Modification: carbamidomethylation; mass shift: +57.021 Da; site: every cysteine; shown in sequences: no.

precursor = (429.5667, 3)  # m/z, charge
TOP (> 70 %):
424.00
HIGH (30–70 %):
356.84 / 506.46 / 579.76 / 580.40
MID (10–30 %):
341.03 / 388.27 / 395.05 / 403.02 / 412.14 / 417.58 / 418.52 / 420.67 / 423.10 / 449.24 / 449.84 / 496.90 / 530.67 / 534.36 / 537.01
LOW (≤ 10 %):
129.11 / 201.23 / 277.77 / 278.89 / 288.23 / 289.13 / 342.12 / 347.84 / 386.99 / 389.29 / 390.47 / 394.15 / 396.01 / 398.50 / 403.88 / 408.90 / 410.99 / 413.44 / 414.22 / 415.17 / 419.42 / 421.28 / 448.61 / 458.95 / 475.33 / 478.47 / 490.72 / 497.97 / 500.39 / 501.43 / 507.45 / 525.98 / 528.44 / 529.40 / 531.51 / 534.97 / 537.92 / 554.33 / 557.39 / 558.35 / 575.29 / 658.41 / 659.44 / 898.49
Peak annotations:
554.33,y4
277.77,y4²⁺
356.84,y6²⁺
414.22,y7²⁺
898.49,y8
449.84,y8²⁺
506.46,y9²⁺
579.76,y10²⁺
575.29,b5
500.39,b9²⁺
424.00,precursor-H2O³⁺
Candidate sequences:
  KFIADASHELR, probability 99%
Matched intensity: 35% | Cleavages seen: 7 of 10 | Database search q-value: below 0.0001 | Neutral mass: 1285.678 Da

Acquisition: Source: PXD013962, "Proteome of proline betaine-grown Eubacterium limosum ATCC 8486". organism=Eubacterium limosum. Anaerobic cultures harvested at OD600 0.45; cryogrinding, RIPA and urea/thiourea lysis, TCA precipitation, trypsin digestion; 2D LC (high-pH C18, 8 fractions, then low-pH C18) on Orbitrap Fusion with CID/ETD ion-trap MS2. Digestion was done with trypsin. The mass spectrometer used for acquisition was Orbitrap Fusion. Fragment m/z values are accurate only to about 0.5.